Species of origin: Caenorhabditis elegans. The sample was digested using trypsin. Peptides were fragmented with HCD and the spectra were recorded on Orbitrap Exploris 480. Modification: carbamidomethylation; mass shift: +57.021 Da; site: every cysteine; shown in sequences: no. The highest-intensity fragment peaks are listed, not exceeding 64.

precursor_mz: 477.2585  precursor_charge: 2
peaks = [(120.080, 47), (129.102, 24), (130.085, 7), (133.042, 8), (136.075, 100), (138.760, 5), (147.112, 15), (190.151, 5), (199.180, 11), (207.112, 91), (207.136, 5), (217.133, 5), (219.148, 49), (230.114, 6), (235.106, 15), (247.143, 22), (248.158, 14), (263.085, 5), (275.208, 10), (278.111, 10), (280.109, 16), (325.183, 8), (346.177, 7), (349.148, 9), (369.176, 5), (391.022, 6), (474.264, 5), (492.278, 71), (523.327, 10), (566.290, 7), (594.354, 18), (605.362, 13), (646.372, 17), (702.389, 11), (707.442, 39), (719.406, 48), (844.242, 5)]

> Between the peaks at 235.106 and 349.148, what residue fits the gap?
Gap of 114.042 observed, consistent with residue mass 114.043 for asparagine (N).

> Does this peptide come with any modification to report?
None.

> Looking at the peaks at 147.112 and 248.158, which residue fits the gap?
Between the peaks lies a gap of 101.046, matching threonine (T), for which the residue mass is 101.048.

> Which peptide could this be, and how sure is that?
AYNLPFTK
Match confidence: near certain

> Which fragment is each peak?
Imm-F (120.080); y1-H2O (129.102); y1-NH3 (130.085); Imm-Y (136.075); y1 (147.112); a2 (207.112); b2 (235.106); y2 (248.158); internal-YN (278.111); internal-NLP (325.183); b3 (349.148); y4-H2O (474.264); y4 (492.278); y5 (605.362); y6 (719.406)

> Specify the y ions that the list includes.
y1, y2, y4, y5 and y6.

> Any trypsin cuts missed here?
Count: 0.

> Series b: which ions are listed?
b2 and b3.